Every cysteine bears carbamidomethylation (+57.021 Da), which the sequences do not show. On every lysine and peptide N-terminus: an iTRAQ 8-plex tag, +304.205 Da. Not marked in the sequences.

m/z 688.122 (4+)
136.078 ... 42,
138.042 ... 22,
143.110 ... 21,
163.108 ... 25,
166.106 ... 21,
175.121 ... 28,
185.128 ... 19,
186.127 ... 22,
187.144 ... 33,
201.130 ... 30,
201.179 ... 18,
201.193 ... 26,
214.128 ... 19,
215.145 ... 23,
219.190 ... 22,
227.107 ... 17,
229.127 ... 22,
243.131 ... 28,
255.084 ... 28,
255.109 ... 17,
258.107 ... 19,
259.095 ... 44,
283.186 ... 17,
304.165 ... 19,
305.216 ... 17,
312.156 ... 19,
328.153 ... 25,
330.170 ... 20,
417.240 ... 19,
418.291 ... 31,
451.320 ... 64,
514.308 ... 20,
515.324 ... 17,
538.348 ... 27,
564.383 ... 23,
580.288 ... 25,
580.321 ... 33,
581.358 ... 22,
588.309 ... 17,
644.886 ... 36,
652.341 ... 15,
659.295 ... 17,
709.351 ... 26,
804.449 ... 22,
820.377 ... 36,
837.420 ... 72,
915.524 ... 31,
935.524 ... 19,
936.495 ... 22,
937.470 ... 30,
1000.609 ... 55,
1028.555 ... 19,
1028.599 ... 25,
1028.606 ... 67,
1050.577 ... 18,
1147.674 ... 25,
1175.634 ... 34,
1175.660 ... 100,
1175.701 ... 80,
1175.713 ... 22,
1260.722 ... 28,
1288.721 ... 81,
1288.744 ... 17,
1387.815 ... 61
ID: LRDEPIFLVLAQNVQEYLER (secure)
Modifications: only the fixed ones
Chemical formula: C118[13C]7H201N32[15N]O36
Calculated monoisotopic mass: 2748.5117 Da
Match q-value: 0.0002
Protein match: Eukaryotic translation initiation factor 3 subunit C (Ahy_B05g078642, A0A444Z7Q6)
Taxon: Arachis hypogaea
Peak labels:
1175.660: b(7)
837.420: y(6)
1028.606: b(6)
1387.815: b(9)
1000.609: a(6)
136.078: imm(Y)
644.886: b(8)++
820.377: y(6)-NH3
418.291: b(1)
915.524: b(5)
175.121: y(1)
709.351: y(5)
1147.674: a(7)
936.495: y(7)
417.240: y(3)
304.165: y(2)
1288.744: b(8)
305.216: tag ion

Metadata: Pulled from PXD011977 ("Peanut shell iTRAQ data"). Sample: Arachis hypogaea. Experimental condition: run type: fraction series; material: shell; extract: high-pH reversed-phase peptide fraction; itraq channels: mixed treatment conditions. Protein digestion was performed with trypsin. Acquired on TripleTOF 5600.